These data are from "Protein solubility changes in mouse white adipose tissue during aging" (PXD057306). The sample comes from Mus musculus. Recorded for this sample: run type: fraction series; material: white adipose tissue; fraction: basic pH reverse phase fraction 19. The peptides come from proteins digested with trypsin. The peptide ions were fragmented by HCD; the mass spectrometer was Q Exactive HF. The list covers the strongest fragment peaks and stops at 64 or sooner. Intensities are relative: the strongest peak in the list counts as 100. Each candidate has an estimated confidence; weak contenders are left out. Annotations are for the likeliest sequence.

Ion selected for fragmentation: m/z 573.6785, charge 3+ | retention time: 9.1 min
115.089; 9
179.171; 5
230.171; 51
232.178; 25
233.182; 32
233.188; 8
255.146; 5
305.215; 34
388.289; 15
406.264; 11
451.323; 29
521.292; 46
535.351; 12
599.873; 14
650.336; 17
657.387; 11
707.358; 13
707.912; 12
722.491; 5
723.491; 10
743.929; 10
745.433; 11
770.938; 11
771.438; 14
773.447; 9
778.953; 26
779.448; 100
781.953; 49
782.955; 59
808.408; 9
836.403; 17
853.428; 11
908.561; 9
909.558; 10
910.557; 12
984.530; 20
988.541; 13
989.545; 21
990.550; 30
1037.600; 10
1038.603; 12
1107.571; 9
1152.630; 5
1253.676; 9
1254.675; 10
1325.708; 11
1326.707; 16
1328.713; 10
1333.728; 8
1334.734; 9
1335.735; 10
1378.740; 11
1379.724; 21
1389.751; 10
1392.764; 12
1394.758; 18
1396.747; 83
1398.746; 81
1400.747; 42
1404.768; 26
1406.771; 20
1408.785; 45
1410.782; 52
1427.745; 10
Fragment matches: 305.215 [tag ion], 406.264 [b1], 451.323 [y1], 521.292 [b2], 535.351 [y4²⁺], 599.873 [y5²⁺], 650.336 [b3], 657.387 [y6²⁺], 707.358 [b4], 808.408 [a5], 836.403 [b5]
Peptide call: [TMTpro]-TDEGEK[TMTpro]K[TMTpro] (90%)
PTMs: a TMTpro tag on the N-terminus, a TMTpro tag on K6 and a TMTpro tag on K7 | Molecular formula: C56[13C]21H130N12[15N]6O24 | Monoisotopic mass: 1718.0032 Da | Explained intensity: 16% | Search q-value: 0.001 | Protein: Laminin subunit beta-1 (Lamb1, P02469) | Protein positions: 1418-1424